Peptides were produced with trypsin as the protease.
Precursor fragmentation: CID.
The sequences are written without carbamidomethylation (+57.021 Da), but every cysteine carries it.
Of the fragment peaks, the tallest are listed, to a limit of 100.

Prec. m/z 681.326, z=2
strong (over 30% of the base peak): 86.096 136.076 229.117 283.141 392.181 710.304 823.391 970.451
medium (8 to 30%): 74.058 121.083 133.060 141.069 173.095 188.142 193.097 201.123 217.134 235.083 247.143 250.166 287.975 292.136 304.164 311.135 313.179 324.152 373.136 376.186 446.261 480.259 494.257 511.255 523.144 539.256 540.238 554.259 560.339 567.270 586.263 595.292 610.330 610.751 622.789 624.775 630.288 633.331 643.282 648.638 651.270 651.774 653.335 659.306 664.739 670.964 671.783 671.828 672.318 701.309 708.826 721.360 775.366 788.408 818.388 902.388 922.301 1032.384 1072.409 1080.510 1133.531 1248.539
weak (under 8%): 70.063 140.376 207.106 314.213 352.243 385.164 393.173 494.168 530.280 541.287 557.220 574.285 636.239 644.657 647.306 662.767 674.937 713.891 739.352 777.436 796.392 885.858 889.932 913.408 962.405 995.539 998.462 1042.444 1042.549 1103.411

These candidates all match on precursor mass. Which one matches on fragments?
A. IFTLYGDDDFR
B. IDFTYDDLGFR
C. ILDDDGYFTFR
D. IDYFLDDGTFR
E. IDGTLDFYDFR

D = IDYFLDDGTFR. The matched b and y ions number 2 for A, 7 for B, 2 for C, 12 for D and 5 for E.

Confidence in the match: firm
Peaks accounted for:
- 74.06: imm T
- 86.10: imm L/I
- 136.08: imm Y
- 201.12: a2
- 229.12: b2
- 376.19: FLD internal
- 392.18: b3
- 480.26: y4
- 511.26: a4
- 539.26: b4
- 567.27: y9²⁺
- 595.29: y5
- 624.78: y10²⁺
- 672.32: parent-H2O²⁺
- 710.30: y6
- 823.39: y7
- 970.45: y8
- 1133.53: y9
- 1248.54: y10